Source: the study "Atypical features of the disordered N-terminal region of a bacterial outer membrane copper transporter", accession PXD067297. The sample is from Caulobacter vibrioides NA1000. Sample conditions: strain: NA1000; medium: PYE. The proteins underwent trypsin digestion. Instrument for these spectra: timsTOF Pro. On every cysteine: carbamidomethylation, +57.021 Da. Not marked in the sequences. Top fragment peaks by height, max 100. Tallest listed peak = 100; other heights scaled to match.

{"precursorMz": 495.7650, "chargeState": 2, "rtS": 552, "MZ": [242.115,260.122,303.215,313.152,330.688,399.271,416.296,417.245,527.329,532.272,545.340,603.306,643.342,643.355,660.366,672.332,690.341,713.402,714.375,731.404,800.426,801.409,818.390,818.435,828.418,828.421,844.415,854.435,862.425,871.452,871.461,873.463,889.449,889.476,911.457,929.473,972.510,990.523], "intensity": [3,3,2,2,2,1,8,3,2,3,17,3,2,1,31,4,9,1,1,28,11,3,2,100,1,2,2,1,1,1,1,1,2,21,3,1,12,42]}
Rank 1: TASADEIRK (0.99)
Calculated mass: 989.5142 Da | Precursor error: +1.3 ppm | Bonds covered: 8 of 8 | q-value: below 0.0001 | Protein: DnaJ-class molecular chaperone (CCNA_02860, A0A0H3CBN0) | Protein positions: 14-22 | Species: Caulobacter vibrioides | Observed mass: 989.515 Da
Matched peaks: y(7) 818.435; prec 990.523; y(5) 660.366; y(6) 731.404; y(8) 889.476; y(4) 545.340; y(7)-H2O 800.426; y(3) 416.296; b(3)-H2O 242.115; y(7)-NH3 801.409; b(3) 260.122; y(5)²⁺ 330.688; y(4)-H2O 527.329; b(4)-H2O 313.152; y(2) 303.215; y(5)-NH3 643.342; b(8) 844.415; y(6)-NH3 714.375; y(8)-H2O 871.461; y(3)-NH3 399.271